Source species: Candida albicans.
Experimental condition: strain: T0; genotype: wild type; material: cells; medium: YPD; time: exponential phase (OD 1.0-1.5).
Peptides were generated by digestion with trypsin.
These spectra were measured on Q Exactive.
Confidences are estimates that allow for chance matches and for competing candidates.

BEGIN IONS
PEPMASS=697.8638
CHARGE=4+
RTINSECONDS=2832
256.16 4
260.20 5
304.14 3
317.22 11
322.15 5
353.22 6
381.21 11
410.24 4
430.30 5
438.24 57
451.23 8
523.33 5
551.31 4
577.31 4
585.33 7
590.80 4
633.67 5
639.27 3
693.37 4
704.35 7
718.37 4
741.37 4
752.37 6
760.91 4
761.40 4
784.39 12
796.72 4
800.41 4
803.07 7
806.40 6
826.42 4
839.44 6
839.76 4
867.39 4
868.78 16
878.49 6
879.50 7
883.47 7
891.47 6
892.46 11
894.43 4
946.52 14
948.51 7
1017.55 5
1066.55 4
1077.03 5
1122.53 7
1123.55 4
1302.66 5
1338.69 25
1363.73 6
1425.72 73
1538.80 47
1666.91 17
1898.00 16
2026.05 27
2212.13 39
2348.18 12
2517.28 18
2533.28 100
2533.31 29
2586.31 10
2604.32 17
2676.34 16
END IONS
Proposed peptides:
1. LAAPSHWMLDKLSGTYAPRPSAGPHK | 0.99
Elemental formula: C126H194N36O34S; Calculated monoisotopic mass: 2787.4279 Da; Bonds covered: 16 of 25; Order not fixed by the main ion series: S5-H6, G14-Y16, P18-R19, P20-A22, G23-K26
Fragment matches: 2533.28 is y_23 | 1425.72 is y_14 | 1538.80 is y_15 | 2212.13 is y_20 | 2026.05 is y_19 | 1338.69 is y_13 | 2604.32 is y_24 | 1666.91 is y_16 | 868.78 is y_24 3+ | 946.52 is y_9 | 784.39 is b_22 3+ | 892.46 is y_25 3+ | 2586.31 is y_24-H2O | 1122.53 is b_10 | 704.35 is y_14-H2O 2+ | 891.47 is y_17 2+ | 353.22 is b_4 | 1363.73 is b_12 | 322.15 is internal PSH | 1302.66 is y_24 2+ | 1017.55 is y_10 | 894.43 is b_8 | 761.40 is y_15-NH3 2+ | 256.16 is b_3 | 693.37 is y_7 | 577.31 is b_6 | 639.27 is internal PSHWM | 304.14 is internal PSH-H2O